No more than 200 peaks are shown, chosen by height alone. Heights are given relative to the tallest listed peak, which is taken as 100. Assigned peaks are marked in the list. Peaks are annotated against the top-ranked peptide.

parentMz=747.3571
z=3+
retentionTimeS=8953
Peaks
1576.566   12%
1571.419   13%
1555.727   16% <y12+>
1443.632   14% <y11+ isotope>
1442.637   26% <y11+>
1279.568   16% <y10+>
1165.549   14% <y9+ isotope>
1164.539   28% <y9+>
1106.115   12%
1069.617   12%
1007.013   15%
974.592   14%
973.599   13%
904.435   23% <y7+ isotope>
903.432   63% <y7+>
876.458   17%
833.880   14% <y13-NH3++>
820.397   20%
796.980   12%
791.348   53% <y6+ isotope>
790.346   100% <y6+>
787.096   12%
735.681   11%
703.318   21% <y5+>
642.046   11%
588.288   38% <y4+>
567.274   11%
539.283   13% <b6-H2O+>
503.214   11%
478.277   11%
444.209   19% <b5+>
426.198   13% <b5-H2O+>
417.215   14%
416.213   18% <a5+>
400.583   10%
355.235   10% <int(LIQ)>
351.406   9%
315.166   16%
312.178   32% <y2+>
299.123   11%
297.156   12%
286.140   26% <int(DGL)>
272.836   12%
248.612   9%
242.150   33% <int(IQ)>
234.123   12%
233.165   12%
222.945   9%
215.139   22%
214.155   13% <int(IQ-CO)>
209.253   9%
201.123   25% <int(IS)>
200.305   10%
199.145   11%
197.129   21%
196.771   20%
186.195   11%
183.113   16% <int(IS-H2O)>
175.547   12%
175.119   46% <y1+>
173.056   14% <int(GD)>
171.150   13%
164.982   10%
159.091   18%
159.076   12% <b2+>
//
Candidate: TGDGLIQLYDNFISDFEHR
Probability: 99%
Close rivals: none
Modifications: none | Elemental formula: C100H146N26O33 | Calculated monoisotopic mass: 2239.0546 Da | Error: -2.3 ppm | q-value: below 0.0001 | Protein's organism: Dicentrarchus labrax | Precursor neutral mass: 2239.049 Da | Residues the ladder does not order: T1-G2, D3-L5, I6-Q7, N11-F12, F16-E17

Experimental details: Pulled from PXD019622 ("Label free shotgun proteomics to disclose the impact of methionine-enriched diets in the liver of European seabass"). This sample is of Dicentrarchus labrax origin. Experimental condition: material: liver; time: 85 days of feeding. The digestion used trypsin. Acquisition was done on Q Exactive.